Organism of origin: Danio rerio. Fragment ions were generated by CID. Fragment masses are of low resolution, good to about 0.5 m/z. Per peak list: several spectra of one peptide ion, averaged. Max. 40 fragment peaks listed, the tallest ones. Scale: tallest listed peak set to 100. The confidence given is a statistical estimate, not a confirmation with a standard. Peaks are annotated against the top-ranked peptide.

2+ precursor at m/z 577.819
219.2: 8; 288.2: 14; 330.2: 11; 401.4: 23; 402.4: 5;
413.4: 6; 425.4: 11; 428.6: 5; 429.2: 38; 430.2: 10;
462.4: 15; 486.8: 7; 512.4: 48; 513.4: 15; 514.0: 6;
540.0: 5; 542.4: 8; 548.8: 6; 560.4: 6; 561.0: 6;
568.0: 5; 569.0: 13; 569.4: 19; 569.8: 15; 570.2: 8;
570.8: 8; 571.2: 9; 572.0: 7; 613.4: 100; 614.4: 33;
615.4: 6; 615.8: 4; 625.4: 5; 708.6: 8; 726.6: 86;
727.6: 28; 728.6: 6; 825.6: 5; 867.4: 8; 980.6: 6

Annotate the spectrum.
* 288.2 = y2
* 425.4 = y3
* 512.4 = y4
* 613.4 = y5
* 726.6 = y6
* 825.6 = y7
* 413.4 = y7++
* 486.8 = y8++
* 330.2 = b3
* 429.2 = b4
* 542.4 = b5
* 867.4 = b8
* 980.6 = b9
* 708.6 = y6-H2O
* 625.4 = b6-H2O
* 401.4 = a4
* 569.0 = p-H2O++
* 569.8 = p-NH3++
* 430.2 = b4 isotope
* 513.4 = y4 isotope
* 614.4 = y5 isotope
* 727.6 = y6 isotope

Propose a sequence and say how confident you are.
1. Q(-17.03)AFVLTSHLR (prob. 0.99)

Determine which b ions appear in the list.
b3, b4, b5, b8 and b9.

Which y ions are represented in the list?
y2, y3, y4, y5, y6, y7 and y8.

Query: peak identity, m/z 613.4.
You are looking at y5 at m/z 613.4, which corresponds to the last 5 residues (TSHLR), charge 1+.